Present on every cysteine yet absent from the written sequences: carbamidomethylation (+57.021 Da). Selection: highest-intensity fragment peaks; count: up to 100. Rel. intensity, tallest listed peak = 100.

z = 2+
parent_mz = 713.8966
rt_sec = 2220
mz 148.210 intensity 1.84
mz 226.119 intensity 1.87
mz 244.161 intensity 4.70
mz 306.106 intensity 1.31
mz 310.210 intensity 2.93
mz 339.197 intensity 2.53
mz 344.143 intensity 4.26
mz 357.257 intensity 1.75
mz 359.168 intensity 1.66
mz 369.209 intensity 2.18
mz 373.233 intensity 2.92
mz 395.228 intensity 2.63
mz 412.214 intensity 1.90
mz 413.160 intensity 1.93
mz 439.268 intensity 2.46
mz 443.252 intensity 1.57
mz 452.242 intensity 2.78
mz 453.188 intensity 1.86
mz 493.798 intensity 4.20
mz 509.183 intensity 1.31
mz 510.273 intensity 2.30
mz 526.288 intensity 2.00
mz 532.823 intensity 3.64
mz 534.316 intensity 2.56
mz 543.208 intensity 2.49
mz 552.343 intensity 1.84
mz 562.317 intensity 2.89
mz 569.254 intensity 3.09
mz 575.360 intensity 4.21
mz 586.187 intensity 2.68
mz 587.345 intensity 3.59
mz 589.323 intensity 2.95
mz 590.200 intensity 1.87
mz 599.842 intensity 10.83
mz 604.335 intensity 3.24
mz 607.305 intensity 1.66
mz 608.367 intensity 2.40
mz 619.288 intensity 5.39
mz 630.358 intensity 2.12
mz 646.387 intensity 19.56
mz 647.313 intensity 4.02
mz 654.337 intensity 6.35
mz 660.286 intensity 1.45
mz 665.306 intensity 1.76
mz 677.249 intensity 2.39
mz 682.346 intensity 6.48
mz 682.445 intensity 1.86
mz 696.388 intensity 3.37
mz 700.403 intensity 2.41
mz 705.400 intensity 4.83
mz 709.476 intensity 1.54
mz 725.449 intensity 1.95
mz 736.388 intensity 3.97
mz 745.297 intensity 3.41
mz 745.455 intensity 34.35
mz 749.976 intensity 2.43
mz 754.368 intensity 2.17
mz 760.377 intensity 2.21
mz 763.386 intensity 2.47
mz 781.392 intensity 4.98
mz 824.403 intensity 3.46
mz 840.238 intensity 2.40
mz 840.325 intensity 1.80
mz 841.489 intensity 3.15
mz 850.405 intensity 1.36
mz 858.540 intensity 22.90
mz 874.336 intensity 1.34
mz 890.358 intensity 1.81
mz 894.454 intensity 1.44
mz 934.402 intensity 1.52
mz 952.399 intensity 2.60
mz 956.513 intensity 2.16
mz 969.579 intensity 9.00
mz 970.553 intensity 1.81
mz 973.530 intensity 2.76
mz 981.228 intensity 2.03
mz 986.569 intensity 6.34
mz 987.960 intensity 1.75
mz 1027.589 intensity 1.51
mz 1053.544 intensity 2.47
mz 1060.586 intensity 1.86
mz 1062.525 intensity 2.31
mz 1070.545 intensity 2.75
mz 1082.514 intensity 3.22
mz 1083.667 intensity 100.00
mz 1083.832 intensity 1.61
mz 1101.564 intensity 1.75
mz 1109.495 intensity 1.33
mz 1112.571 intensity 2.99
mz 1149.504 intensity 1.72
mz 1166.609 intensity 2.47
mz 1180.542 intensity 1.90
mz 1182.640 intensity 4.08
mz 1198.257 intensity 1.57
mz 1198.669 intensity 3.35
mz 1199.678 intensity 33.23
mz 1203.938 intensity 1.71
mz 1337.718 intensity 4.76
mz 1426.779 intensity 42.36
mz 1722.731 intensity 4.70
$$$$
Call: VEDPQIVAAFLPK
Estimated probability: 99%
Intensity explained: 57% | Bond coverage: 9 of 12 | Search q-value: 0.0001 | Organism: Periconia digitata | Peptide ends: one end was not made by the enzyme | Stretches of unproven order: V1-E2, A9-F10, P12-K13
Peak labels: y10 (1083.67); prec (1426.78); y7 (745.46); y8 (858.54); y6 (646.39); y11^2 (599.84); y9-NH3 (969.58); b6 (682.35); a6 (654.34); b7 (781.39); y2 (244.16); b3 (344.14); y5 (575.36); y9^2 (493.80); y11 (1198.67); b5 (569.25); y7^2 (373.23); b10 (1070.55); b7-H2O (763.39); b11-NH3 (1166.61); PQ internal (226.12); b6-NH3 (665.31)

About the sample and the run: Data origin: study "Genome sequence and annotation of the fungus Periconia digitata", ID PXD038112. Sample origin: Periconia digitata. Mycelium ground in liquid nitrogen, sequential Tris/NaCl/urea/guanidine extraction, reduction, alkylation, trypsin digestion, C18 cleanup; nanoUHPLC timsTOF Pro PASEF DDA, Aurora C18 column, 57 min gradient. Sample conditions: strain: Y3 (CNCM I-4278); material: mycelium. The proteins had been digested by trypsin. Source instrument: timsTOF Pro.